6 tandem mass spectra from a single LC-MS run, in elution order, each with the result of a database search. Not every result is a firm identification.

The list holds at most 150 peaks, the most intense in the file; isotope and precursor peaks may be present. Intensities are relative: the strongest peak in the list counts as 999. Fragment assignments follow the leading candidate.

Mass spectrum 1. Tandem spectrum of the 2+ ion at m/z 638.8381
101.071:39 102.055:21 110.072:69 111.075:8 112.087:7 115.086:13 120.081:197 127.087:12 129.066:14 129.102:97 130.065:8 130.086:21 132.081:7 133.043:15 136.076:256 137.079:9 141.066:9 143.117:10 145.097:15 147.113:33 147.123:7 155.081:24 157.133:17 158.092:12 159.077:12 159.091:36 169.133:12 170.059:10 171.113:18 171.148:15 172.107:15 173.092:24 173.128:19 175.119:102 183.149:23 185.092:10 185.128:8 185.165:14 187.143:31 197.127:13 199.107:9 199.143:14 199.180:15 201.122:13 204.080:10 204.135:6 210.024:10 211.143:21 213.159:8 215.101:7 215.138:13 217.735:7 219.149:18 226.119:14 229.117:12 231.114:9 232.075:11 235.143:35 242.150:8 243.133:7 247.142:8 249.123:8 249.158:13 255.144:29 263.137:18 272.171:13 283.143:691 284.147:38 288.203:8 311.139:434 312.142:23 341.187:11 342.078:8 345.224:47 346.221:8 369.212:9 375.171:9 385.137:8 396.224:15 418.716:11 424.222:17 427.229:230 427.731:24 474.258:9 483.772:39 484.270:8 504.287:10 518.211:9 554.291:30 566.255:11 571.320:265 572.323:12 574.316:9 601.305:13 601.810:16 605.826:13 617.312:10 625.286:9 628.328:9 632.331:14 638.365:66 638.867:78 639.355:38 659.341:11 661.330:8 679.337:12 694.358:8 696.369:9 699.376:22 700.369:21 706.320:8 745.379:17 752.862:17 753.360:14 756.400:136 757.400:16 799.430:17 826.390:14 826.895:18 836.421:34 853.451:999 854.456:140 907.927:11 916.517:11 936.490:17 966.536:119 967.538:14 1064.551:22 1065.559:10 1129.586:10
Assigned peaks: 175.119 [y1 +R]; 288.203 [y2 +I]; 345.224 [y3 +G]; 571.320 [y5 +PE]; 699.376 [y6 +Q]; 756.400 [y7 +G]; 853.451 [y8 +P]; 427.229 [y8++]; 966.536 [y9 +L]; 483.772 [y9++]; 311.139 [b2 +FY]; 424.222 [b3 +L]; 158.092 [y1-NH3]; 554.291 [y5-NH3]; 341.187 [y6-H2O++]; 836.421 [y8-NH3]; 418.716 [y8-NH3++]; 283.143 [a2]; 396.224 [a3]; 127.087 [PG-CO internal]; 143.117 [GI-CO internal]; 155.081 [PG internal]; 171.113 [GI internal]; 183.149 [LP-CO internal]; 211.143 [LP internal]; 226.119 [QP internal]; 566.255 [PGQPEG internal]; 101.071 [Q immonium]; 102.055 [E immonium]; 112.087 [R-NH3 immonium]; 120.081 [F immonium]; 136.076 [Y immonium]; 137.079 [Y immonium isotope]; 284.147 [a2 isotope]; 312.142 [b2 isotope]; 427.731 [y8++ isotope]; 484.270 [y9++ isotope]; 572.323 [y5 isotope]; 757.400 [y7 isotope]; 854.456 [y8 isotope]; 967.538 [y9 isotope]
Candidate: FYLPGQPEGIR
Match probability: 0.99
Mass error: +0.4 ppm | Order not fixed by the main ion series: F1-Y2, P7-E8

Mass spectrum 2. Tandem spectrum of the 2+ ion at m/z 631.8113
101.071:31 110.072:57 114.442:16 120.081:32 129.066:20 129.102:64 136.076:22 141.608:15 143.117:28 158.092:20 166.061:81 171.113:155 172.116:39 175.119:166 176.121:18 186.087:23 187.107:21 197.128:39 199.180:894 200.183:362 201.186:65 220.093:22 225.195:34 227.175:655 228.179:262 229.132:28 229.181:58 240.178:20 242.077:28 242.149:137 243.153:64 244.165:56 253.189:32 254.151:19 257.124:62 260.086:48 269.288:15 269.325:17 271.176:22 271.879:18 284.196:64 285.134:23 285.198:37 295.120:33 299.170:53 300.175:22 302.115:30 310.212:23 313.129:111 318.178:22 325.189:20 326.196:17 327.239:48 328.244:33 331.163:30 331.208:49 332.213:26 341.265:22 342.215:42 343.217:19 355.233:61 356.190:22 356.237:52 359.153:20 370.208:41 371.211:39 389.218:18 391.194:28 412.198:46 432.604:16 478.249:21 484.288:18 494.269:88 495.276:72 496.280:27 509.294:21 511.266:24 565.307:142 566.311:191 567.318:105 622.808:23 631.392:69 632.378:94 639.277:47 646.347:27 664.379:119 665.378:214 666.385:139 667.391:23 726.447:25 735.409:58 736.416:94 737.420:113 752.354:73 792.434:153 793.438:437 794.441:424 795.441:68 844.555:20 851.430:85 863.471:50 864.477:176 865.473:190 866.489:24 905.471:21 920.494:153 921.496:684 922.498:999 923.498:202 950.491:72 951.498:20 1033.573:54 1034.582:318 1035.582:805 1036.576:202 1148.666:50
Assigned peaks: 175.119 [y1 +R]; 639.277 [y5]; 752.354 [y6 +L]; 851.430 [y7 +V]; 950.491 [y8 +V]; 166.061 [b1 +[Formyl]-H]; 313.129 [b2 +F]; 412.198 [b3 +V]; 511.266 [b4 +V]; 158.092 [y1-NH3]; 295.120 [b2-H2O]; 285.134 [a2]; 622.808 [p-H2O++]; 110.072 [H immonium]; 120.081 [F immonium]; 136.076 [Y immonium]; 176.121 [y1 isotope]; 951.498 [y8 isotope]
Candidate: [Formyl]-HFVVLGEYDR
Match probability: 0.35

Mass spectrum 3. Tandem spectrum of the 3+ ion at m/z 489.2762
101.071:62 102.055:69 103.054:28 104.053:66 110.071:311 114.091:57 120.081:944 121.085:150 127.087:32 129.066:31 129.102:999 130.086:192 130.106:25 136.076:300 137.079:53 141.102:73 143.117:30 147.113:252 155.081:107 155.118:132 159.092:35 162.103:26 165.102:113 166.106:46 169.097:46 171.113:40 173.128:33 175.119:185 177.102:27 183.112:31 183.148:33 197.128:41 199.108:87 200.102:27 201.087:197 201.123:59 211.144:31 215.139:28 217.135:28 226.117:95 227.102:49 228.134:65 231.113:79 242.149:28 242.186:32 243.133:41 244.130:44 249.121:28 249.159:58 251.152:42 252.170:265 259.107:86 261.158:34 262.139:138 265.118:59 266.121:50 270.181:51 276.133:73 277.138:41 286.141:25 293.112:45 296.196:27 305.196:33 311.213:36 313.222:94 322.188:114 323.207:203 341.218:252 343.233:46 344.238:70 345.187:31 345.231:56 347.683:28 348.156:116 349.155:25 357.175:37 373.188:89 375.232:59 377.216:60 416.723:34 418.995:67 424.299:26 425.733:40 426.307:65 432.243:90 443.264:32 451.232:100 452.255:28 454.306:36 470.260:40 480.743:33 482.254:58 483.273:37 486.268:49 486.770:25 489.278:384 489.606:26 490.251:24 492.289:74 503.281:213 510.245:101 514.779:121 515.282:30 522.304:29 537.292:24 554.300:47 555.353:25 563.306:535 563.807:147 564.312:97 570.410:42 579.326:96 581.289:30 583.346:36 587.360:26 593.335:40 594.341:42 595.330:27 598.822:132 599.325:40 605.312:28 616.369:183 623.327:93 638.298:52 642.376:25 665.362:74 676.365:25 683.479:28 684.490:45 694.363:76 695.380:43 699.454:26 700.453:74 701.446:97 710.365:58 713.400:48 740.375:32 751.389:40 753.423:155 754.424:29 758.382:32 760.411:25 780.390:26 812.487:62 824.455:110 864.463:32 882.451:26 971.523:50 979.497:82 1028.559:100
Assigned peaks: 147.113 [y1 +K]; 262.139 [y2 +D]; 432.243 [y4 +GL]; 503.281 [y5 +A]; 616.369 [y6 +L]; 753.423 [y7 +H]; 377.216 [y7++]; 824.455 [y8 +A]; 971.523 [y9 +F]; 486.268 [y9++]; 1028.559 [y10 +G]; 514.779 [y10++]; 563.306 [y11++ +P]; 598.822 [y12++ +A]; 270.181 [b2 +[Formyl]-IK]; 341.218 [b3 +A]; 171.113 [b3++]; 713.400 [b7]; 425.733 [b8++ +H]; 129.102 [y1-H2O]; 130.086 [y1-NH3]; 244.130 [y2-H2O]; 554.300 [y11-H2O++]; 252.170 [b2-H2O]; 323.207 [b3-H2O]; 695.380 [b7-H2O]; 416.723 [b8-H2O++]; 537.292 [b11-H2O++]; 114.091 [a1]; 242.186 [a2]; 313.222 [a3]; 483.273 [p-H2O+++]; 489.278 [p+++]; 101.071 [AG-CO internal]; 127.087 [PG-CO internal]; 129.066 [AG internal]; 141.102 [AP-CO internal]; 155.081 [PG internal]; 169.097 [AP internal]; 226.117 [APG internal]; 242.149 [LAG internal]; 276.133 [GFA internal]; 286.141 [GLD internal]; 322.188 [AHL internal]; 357.175 [AGLD internal]; 373.188 [APGF internal]; 510.245 [PGFAH internal]; 623.327 [PGFAHL internal]; 110.071 [H immonium]; 120.081 [F immonium]; 121.085 [F immonium isotope]; 130.106 [y1-H2O isotope]; 486.770 [y9++ isotope]; 515.282 [y10++ isotope]; 563.807 [y11++ isotope]; 564.312 [y11++ 2nd isotope]; 599.325 [y12++ isotope]; 754.424 [y7 isotope]
Candidate: [Formyl]-IKAPGFAHLAGLDK
Match probability: 0.85
Mass error: -1.5 ppm | Order not fixed by the main ion series: I1-K2, G11-L12

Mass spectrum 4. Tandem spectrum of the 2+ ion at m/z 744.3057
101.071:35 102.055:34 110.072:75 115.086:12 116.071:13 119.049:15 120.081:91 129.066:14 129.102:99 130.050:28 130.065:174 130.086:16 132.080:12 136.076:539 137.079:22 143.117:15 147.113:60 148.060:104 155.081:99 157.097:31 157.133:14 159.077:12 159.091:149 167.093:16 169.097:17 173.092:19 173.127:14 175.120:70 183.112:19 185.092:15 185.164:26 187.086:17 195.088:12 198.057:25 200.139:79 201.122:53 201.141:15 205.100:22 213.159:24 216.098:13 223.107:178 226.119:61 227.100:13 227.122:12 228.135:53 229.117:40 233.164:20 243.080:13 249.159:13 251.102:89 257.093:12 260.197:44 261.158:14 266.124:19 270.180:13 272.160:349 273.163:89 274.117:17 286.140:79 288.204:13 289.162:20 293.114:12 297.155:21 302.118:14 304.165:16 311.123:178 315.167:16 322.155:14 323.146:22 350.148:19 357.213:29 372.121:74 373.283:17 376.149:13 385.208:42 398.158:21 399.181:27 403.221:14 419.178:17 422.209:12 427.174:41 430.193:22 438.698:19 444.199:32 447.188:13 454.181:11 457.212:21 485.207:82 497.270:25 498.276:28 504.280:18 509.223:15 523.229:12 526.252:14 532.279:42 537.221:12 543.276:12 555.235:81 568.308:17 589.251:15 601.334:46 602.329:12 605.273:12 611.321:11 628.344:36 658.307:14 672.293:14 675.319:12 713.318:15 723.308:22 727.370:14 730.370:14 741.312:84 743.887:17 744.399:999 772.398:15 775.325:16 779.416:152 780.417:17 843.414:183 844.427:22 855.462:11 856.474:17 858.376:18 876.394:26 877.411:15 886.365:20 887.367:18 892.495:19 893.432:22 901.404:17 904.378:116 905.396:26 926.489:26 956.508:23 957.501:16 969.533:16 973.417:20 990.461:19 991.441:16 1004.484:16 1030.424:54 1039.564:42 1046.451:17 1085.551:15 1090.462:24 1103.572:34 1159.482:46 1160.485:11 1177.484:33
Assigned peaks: 148.060 [y1 +E]; 311.123 [y2 +Y]; 398.158 [y3 +S]; 427.174 [b4]; 555.235 [b5 +Q]; 741.312 [b6 +W]; 904.378 [b7 +Y]; 1090.462 [b8 +W]; 1177.484 [b9 +S]; 589.251 [b9++]; 130.050 [y1-H2O]; 293.114 [y2-H2O]; 537.221 [b5-H2O]; 723.308 [b6-H2O]; 886.365 [b7-H2O]; 1159.482 [b9-H2O]; 205.100 [a2]; 399.181 [a4]; 713.318 [a6]; 323.146 [GHQ internal]; 509.223 [GHQW internal]; 101.071 [Q immonium]; 102.055 [E immonium]; 110.072 [H immonium]; 136.076 [Y immonium]; 159.091 [W immonium]; 137.079 [Y immonium isotope]; 887.367 [b7-H2O isotope]; 1160.485 [b9-H2O isotope]
Candidate: TMGHQWYWSYE
Match probability: 0.99
Mass error: -0.5 ppm | Order not fixed by the main ion series: T1-H4

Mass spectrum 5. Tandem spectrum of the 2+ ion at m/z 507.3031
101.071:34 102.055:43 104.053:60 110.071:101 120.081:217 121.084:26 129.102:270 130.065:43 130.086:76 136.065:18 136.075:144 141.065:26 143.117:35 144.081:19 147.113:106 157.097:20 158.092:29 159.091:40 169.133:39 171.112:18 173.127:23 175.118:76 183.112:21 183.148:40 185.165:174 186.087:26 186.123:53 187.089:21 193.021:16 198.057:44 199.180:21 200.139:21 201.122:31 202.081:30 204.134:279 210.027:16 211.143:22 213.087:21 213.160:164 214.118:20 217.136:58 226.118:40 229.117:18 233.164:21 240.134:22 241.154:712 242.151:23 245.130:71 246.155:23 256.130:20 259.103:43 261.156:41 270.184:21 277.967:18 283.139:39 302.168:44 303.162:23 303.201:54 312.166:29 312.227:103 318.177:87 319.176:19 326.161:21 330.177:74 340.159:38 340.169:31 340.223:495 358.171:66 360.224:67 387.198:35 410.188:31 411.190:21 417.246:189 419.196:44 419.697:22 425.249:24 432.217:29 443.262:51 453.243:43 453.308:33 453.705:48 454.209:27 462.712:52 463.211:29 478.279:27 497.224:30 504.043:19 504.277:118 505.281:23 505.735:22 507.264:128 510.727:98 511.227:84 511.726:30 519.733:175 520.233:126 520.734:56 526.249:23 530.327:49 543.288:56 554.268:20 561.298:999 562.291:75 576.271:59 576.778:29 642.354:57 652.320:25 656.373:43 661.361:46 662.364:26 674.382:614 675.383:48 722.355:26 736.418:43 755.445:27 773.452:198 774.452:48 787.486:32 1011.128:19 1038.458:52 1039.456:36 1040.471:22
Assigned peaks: 147.113 [y1 +K]; 204.134 [y2 +G]; 303.201 [y3 +V]; 360.224 [y4 +G]; 417.246 [y5 +G]; 504.277 [y6 +S]; 561.298 [y7 +G]; 674.382 [y8 +L]; 773.452 [y9 +V]; 241.154 [b2 +[Formyl]-LV]; 340.223 [b3 +V]; 453.308 [b4 +L]; 129.102 [y1-H2O]; 130.086 [y1-NH3]; 186.123 [y2-H2O]; 543.288 [y7-H2O]; 656.373 [y8-H2O]; 755.445 [y9-H2O]; 213.160 [a2]; 312.227 [a3]; 143.117 [LG-CO internal]; 157.097 [GV internal]; 171.112 [LG internal]; 202.081 [GSG internal]; 214.118 [GGV internal]; 259.103 [GSGG internal]; 505.281 [y6 isotope]; 675.383 [y8 isotope]; 774.452 [y9 isotope]
Candidate: [Formyl]-LVVLGSGGVGK
Match probability: 0.45
Alternatives: [Formyl]-LVVIGSGGVGK [0.45]

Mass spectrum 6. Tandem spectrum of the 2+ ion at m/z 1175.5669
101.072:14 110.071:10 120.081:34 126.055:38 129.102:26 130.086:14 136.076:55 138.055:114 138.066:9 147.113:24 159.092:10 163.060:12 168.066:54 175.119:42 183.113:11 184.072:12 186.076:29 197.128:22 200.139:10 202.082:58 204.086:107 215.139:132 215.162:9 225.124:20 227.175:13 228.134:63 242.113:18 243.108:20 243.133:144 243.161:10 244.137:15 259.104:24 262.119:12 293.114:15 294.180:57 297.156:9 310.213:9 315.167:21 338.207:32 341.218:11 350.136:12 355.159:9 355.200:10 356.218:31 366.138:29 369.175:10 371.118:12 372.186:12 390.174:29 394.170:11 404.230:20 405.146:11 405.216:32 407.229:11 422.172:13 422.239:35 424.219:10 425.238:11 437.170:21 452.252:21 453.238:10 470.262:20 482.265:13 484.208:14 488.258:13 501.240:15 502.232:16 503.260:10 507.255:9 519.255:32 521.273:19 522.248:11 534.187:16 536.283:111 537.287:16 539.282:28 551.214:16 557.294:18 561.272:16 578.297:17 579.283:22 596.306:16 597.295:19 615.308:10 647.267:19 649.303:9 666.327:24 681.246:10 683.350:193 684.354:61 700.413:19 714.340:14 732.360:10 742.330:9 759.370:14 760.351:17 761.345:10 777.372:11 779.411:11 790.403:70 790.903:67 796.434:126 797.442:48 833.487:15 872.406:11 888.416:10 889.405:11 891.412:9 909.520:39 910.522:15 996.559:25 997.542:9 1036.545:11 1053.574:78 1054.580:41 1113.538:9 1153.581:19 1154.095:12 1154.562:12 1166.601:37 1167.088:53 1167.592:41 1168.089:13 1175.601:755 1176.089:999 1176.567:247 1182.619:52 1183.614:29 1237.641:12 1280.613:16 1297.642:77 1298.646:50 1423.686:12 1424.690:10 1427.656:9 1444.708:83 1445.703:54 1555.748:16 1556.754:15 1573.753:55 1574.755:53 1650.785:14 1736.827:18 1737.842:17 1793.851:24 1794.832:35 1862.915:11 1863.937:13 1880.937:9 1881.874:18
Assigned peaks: 147.113 [y1 +K]; 294.180 [y2 +F]; 422.239 [y3 +Q]; 536.283 [y4 +N]; 683.350 [y5 +F]; 796.434 [y6 +I]; 909.520 [y7 +I]; 996.559 [y8 +S]; 1053.574 [y9 +G]; 1182.619 [y10 +E]; 1297.642 [y11 +D]; 1444.708 [y12 +F]; 1573.753 [y13 +E]; 1736.827 [y14 +Y]; 1793.851 [y15 +G]; 243.133 [b2 +EL]; 356.218 [b3 +L]; 470.262 [b4 +N]; 557.294 [b5 +S]; 777.372 [b7 +GY]; 129.102 [y1-H2O]; 130.086 [y1-NH3]; 404.230 [y3-H2O]; 405.216 [y3-NH3]; 519.255 [y4-NH3]; 666.327 [y5-NH3]; 779.411 [y6-NH3]; 1036.545 [y9-NH3]; 1280.613 [y11-NH3]; 714.340 [y12-NH3++]; 1555.748 [y13-H2O]; 225.124 [b2-H2O]; 338.207 [b3-H2O]; 452.252 [b4-H2O]; 453.238 [b4-NH3]; 539.282 [b5-H2O]; 596.306 [b6-H2O]; 597.295 [b6-NH3]; 759.370 [b7-H2O]; 760.351 [b7-NH3]; 888.416 [b8-H2O]; 215.139 [a2]; 184.072 [NS-H2O internal]; 200.139 [LN-CO internal]; 202.082 [NS internal]; 227.175 [LL internal]; 228.134 [LN internal]; 243.108 [NQ internal]; 259.104 [NSG internal]; 262.119 [FN internal]; 293.114 [YE internal]; 297.156 [LNS-H2O internal]; 315.167 [LNS internal]; 341.218 [LLN internal]; 350.136 [GYE internal]; 372.186 [LNSG internal]; 390.174 [FNQ internal]; 437.170 [SGYE internal]; 503.260 [IFNQ internal]; 101.072 [Q immonium]; 120.081 [F immonium]; 136.076 [Y immonium]; 244.137 [b2 isotope]; 537.287 [y4 isotope]; 684.354 [y5 isotope]; 797.442 [y6 isotope]; 910.522 [y7 isotope]; 1054.580 [y9 isotope]; 1183.614 [y10 isotope]; 1298.646 [y11 isotope]; 1445.703 [y12 isotope]; 1556.754 [y13-H2O isotope]; 1574.755 [y13 isotope]; 1737.842 [y14 isotope]
Candidate: ELLNSGYEFDEGSIIFNQFK
Match probability: 0.99
Mass error: +1.2 ppm | Order not fixed by the main ion series: E1-L2

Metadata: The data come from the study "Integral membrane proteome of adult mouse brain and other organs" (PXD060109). The analysed material came from Mus musculus. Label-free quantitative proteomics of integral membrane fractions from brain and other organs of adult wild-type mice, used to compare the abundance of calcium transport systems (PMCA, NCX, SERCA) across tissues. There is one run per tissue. Sample conditions: genotype: wild type; material: spleen; extract: integral membrane fraction (carbonate-extracted); time: adult. Digested with trypsin.